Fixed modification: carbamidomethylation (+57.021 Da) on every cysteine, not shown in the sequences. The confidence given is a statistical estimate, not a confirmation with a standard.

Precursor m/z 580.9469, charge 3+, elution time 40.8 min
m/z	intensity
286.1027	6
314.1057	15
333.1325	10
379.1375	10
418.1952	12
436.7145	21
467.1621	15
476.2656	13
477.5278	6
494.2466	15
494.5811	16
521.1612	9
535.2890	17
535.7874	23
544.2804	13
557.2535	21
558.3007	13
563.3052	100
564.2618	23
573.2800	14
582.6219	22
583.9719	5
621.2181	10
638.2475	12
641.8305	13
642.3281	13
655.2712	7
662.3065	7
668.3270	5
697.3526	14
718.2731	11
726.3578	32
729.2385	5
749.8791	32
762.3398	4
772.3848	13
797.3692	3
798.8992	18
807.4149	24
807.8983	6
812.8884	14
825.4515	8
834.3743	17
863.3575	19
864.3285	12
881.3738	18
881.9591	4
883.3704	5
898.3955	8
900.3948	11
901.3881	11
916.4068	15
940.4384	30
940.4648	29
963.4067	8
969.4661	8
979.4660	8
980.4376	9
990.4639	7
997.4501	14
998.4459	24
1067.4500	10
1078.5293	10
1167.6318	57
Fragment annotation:
m/z 476.2656: y4
m/z 563.3052: y5
m/z 641.8305: y11(2+)
m/z 642.3281: y11(2+) isotope
m/z 655.2712: b6-H2O
m/z 697.3526: y12-NH3(2+)
m/z 726.3578: y6
m/z 807.4149: y7-H2O
m/z 825.4515: y7
m/z 898.3955: b8-H2O
m/z 916.4068: b8
m/z 940.4648: y8
m/z 997.4501: b9-H2O
m/z 998.4459: b9-NH3
m/z 1167.6318: y10
Peptide: ENSQDVKDVYSSLEK - almost certain
Calculated monoisotopic mass: 1739.8214 Da; Explained intensity: 38%; Cleavages seen: 7 of 14; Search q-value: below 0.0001; Protein match: Mannose-1-phosphate guanylyltransferase (GDP) (Fjoh_0355, A5FN33); Position in protein: 314-328; Taxon: Flavobacterium johnsoniae

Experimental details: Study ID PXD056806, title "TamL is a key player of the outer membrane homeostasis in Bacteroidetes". Biological source: Flavobacterium johnsoniae. Sample details: medium: CYE medium. The proteins underwent trypsin digestion. Instrument = timsTOF Pro.